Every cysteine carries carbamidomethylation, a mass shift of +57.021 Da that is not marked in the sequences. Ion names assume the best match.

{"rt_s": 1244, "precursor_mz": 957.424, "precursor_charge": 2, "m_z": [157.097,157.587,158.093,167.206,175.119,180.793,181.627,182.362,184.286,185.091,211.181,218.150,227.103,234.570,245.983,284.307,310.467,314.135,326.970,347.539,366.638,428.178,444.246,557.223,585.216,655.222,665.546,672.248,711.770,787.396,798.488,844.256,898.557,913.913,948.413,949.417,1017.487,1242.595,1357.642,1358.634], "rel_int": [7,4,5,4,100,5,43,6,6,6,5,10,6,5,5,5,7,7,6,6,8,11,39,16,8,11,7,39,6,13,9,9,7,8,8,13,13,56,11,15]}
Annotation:
y2	218.150
y4	444.246
y7	787.396
y9	1017.487
y11	1242.595
y16^2	913.913
b2	185.091
b3	314.135
b4	428.178
b5	557.223
b6	672.248
b6-NH3	655.222
a2	157.097
precursor-H2O^2	948.413
int. PE	227.103
int. PENED	585.216
Peptide: SPENEDPQTESQQPEAK
How sure: very high
Molecular formula: C77H120N22O35 | Calculated monoisotopic mass: 1912.8286 Da | Bonds covered: 10 of 16 | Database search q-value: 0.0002 | Order not shown by the fragments: P7-Q8, T9-E10, S11-Q13, P14-E15, A16-K17

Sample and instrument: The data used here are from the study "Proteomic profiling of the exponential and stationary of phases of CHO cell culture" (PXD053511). Sample from Cricetulus griseus. Sample conditions: strain: CHO-K1GS (non-antibody producing); material: cell pellet; medium: CD FortiCHO with 4 mM L-glutamine; treatment: cycloheximide before harvest; dose: 100 µg/ml for 5 min; time: 96 h (exponential phase). The proteins were cleaved with trypsin. How were the spectra acquired? On Orbitrap Eclipse, using HCD.